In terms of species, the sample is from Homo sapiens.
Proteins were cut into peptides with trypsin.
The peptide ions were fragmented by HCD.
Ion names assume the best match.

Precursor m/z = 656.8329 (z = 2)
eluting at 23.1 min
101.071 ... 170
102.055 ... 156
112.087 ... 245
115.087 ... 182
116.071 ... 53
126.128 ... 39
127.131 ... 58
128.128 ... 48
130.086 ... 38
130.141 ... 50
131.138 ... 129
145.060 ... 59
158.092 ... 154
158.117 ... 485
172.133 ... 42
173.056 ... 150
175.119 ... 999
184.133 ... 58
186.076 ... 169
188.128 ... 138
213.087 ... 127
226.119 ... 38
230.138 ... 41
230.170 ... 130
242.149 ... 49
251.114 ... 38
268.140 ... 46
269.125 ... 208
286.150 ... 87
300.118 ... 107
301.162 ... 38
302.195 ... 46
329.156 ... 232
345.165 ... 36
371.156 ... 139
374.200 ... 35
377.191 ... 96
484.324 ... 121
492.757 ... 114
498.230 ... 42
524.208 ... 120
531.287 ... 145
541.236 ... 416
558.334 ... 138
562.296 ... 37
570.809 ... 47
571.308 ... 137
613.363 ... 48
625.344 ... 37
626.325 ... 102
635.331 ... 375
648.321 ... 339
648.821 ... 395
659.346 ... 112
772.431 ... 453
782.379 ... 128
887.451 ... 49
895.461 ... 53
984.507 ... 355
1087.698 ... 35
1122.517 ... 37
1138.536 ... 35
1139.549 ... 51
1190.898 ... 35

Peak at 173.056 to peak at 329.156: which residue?
Between the peaks lies a gap of 156.100, matching arginine (R), for which the residue mass is 156.101.

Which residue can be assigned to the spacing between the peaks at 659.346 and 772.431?
A residue mass of 113.084, that of leucine or isoleucine (L/I), matches the observed gap of 113.085.

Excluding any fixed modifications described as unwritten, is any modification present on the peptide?
Yes. Modification entry: carbamylation on the N-terminus.

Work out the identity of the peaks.
101.071: imm. Q; 102.055: imm. E; 112.087: imm. R-NH3; 145.060: a1; 158.092: y1-NH3; 173.056: b1; 175.119: y1; 213.087: internal PD; 242.149: internal LQ; 301.162: a2; 329.156: b2; 492.757: y8++; 524.208: b4-NH3; 531.287: y4; 541.236: b4; 562.296: y9-NH3++; 570.809: y9++; 648.321: precursor-NH3++; 648.821: precursor-NH3++ isotope; 659.346: y5; 772.431: y6; 782.379: b6; 887.451: y7; 895.461: b7; 984.507: y8; 1138.536: b9

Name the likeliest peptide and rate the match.
[Carbamyl]-ERPDLQLQDR
Estimated confidence: 0.99

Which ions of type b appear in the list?
b1, b2, b4, b6, b7 and b9.

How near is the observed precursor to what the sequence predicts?
The theoretical value, m/z 656.8338, yields a relative error of -1.4 ppm.

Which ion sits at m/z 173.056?
m/z 173.056: b1, the first residue (E), charge 1+.